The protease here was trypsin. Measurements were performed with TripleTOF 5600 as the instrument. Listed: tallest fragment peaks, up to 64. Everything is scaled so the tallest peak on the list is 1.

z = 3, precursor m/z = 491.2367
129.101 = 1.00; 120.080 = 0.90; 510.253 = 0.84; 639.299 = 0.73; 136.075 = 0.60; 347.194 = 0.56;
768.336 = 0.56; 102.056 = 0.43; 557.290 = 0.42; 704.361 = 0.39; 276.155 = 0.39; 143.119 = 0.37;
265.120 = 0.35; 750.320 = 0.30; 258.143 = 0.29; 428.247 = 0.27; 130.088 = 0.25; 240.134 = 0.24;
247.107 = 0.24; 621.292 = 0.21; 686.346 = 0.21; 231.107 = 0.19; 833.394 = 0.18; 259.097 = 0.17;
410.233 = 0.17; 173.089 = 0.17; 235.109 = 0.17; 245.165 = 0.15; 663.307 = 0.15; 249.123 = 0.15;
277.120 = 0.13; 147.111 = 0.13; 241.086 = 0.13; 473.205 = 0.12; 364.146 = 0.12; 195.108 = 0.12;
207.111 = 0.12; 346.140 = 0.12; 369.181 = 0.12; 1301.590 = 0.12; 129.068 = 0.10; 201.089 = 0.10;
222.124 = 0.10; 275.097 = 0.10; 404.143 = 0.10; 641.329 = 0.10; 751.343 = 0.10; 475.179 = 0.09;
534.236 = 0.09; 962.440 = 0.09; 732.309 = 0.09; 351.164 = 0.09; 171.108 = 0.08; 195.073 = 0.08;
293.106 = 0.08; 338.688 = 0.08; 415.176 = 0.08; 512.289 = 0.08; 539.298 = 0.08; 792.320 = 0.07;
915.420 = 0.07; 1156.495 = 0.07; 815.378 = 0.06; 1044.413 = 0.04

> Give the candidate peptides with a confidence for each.
GLKEEFEEYAEK
Estimated confidence: 0.99

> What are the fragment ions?
ion	m/z
y1-H2O+	129.10
imm F	120.08
y4+	510.25
y5+	639.30
imm Y	136.08
y3+	347.19
y6+	768.34
imm E	102.06
b5+	557.29
b6+	704.36
y2+	276.16
a2+	143.12
y6-H2O+	750.32
y2-H2O+	258.14
b4+	428.25
y1-NH3+	130.09
y5-H2O+	621.29
b6-H2O+	686.35
b7+	833.39
b4-H2O+	410.23
int(YA)	235.11
b11++	663.31
int(EF-CO)	249.12
int(EF)	277.12
y1+	147.11
b8-NH3++	473.21
int(EYA)	364.15
int(YA-CO)	207.11
int(EYA-H2O)	346.14
y10+	1301.59
b8+	962.44
y7+	915.42
b7-H2O+	815.38

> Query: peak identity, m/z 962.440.
The ion b8+ accounts for m/z 962.440: the first 8 residues (GLKEEFEE), charge 1+.

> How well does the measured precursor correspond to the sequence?
Error in ppm: +0.3 (calculated m/z 491.2366).

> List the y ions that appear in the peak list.
y1, y2, y3, y4, y5, y6, y7 and y10.

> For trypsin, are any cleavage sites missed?
Uncut after K3; total 1.